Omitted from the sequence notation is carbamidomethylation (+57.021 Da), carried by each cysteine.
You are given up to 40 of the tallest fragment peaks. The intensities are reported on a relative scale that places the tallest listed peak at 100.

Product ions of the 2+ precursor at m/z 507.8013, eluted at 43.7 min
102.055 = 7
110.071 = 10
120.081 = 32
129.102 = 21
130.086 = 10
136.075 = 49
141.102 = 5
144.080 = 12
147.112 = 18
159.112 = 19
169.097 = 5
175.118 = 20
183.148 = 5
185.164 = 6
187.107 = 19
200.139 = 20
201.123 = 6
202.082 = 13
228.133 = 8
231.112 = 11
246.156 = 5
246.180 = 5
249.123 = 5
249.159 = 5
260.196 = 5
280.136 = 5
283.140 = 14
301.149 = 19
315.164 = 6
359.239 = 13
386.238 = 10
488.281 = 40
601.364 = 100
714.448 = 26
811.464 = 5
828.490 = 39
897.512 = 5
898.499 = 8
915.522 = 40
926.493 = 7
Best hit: VSNIIELAR
Probability correct: 0.99
Formula: C44H79N13O14 | Calculated monoisotopic mass: 1013.5869 Da | Precursor error: +1.1 ppm | Explained intensity: 66% | Cleavages seen: 8 of 8 | Protein match: Succinate--CoA ligase [ADP-forming] subunit beta, mitochondrial (LOC116286396, A0A6P8GWZ0) | Location: 435-443 | Residues whose order the peaks leave open: none
Peaks accounted for: immonium E (102.055), a2 (159.112), b2-H2O (169.097), y1 (175.118), b2 (187.107), int NI-CO (200.139), int SN (202.082), int NI (228.133), y2 (246.156), b3-H2O (283.140), b3 (301.149), int SNI (315.164), y3 (359.239), y4 (488.281), y5 (601.364), y6 (714.448), y7-NH3 (811.464), y7 (828.490), y8-H2O (897.512), y8-NH3 (898.499), y8 (915.522)

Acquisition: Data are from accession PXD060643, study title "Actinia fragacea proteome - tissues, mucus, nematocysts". Organism(s): Actinia fragacea. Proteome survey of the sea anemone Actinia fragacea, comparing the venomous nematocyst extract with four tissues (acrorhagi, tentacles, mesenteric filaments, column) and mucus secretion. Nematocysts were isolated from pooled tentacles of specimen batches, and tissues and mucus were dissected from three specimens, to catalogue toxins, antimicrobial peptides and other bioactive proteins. Proteolytic enzyme: trypsin. The mass spectrometer used for acquisition was Q Exactive HF.